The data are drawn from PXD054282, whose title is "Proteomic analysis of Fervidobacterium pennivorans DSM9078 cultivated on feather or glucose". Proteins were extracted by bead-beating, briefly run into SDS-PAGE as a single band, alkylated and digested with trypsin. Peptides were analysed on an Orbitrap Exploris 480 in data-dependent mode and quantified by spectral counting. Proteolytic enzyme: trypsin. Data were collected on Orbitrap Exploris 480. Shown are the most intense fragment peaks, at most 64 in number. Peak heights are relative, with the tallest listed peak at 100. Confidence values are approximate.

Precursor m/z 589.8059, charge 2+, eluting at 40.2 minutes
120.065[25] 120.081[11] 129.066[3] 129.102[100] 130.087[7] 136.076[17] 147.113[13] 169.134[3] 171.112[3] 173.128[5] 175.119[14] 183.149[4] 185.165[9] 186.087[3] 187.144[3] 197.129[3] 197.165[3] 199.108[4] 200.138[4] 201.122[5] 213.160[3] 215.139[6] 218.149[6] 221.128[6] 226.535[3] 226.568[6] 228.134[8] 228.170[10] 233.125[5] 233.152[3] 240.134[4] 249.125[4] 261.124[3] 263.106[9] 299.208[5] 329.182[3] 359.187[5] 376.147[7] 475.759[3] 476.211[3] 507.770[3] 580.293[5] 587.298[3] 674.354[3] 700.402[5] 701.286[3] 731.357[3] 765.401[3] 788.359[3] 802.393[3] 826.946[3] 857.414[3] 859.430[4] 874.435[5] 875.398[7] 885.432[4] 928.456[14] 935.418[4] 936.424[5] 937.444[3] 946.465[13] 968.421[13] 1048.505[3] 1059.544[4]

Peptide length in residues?
Its length is 12 residues.

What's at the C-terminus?
Threonine, symbol T.

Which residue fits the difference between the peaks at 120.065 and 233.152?
The two peaks differ by 113.087; this matches leucine or isoleucine (L/I), residue mass 113.084.

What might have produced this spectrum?
VKAPYDGAGSLT (confidence 0.99)

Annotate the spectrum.
120.065 -> y1, 233.152 -> y2, 228.170 -> b2, 299.208 -> b3, 674.354 -> b6, 859.430 -> b9, 946.465 -> b10, 1059.544 -> b11, 215.139 -> y2-H2O, 359.187 -> y4-H2O, 928.456 -> b10-H2O, 186.087 -> int. GAG, 329.182 -> int. AGSL, 376.147 -> int. PYD, 136.076 -> immonium Y

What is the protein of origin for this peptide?
Uncharacterized protein (Ferpe_1343, H9UD27), residues 299 to 310.

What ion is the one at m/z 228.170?
For m/z 228.170, the assignment is b2: the first 2 residues (VK), charge 1+.

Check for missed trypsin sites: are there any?
After K2; 1 in total.